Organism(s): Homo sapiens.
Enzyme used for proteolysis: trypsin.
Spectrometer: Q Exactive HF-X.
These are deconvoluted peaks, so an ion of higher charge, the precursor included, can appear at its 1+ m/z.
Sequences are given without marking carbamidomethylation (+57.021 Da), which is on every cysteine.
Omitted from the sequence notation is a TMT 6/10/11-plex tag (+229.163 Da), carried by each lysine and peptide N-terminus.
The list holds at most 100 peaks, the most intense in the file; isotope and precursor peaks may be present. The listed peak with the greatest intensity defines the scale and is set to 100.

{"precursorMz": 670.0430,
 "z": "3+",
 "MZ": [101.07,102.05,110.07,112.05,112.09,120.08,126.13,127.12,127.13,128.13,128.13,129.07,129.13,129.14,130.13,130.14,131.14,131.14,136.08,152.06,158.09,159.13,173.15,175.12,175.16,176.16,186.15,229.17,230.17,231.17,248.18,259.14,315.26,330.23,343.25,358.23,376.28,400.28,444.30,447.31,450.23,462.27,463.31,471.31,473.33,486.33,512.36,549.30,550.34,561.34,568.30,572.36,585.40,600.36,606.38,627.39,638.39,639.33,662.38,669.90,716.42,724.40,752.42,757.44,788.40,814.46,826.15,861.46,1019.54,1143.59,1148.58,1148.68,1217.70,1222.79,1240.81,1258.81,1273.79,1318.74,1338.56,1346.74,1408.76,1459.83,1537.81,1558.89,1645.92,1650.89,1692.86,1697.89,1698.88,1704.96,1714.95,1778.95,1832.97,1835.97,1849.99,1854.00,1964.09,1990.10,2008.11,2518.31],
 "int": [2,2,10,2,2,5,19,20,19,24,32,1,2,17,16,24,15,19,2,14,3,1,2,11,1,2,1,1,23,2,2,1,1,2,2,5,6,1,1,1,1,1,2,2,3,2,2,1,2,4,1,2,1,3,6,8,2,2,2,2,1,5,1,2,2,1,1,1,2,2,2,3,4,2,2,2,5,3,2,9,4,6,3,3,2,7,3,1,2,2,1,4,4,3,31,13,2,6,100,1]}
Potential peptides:
1) QLEMEKEIVSSTR	99%
PTMs: only the fixed ones
Elemental formula: C80[13C]8H152N20[15N]2O28S
Error: -0.2 ppm
Bond coverage: 10 of 12
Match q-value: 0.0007
Organism: Homo sapiens
Stretches of unproven order: M4-E5, S11-T12
Ions assigned: 101.07 = imm(Q); 102.05 = imm(E); 112.09 = imm(R-17); 126.13 = reporter ion; 127.12 = reporter ion; 127.13 = reporter ion; 128.13 = reporter ion; 128.13 = reporter ion; 129.13 = reporter ion; 129.14 = reporter ion; 130.13 = reporter ion; 130.14 = reporter ion; 131.14 = reporter ion; 131.14 = reporter ion; 158.09 = y1-17; 175.12 = y1; 230.17 = tag ion; 231.17 = tag ion M+1; 259.14 = y2-17; 330.23 = a1; 358.23 = b1; 450.23 = y4; 471.31 = b2; 549.30 = y5; 572.36 = a3; 600.36 = b3; 662.38 = y6; 814.46 = b10-18^2; 1148.68 = y8; 1217.70 = b6; 1318.74 = a7; 1346.74 = b7; 1408.76 = y10; 1459.83 = b8; 1537.81 = y11; 1558.89 = b9; 1645.92 = b10; 1650.89 = y12; 1714.95 = b11-18; 2008.11 = prec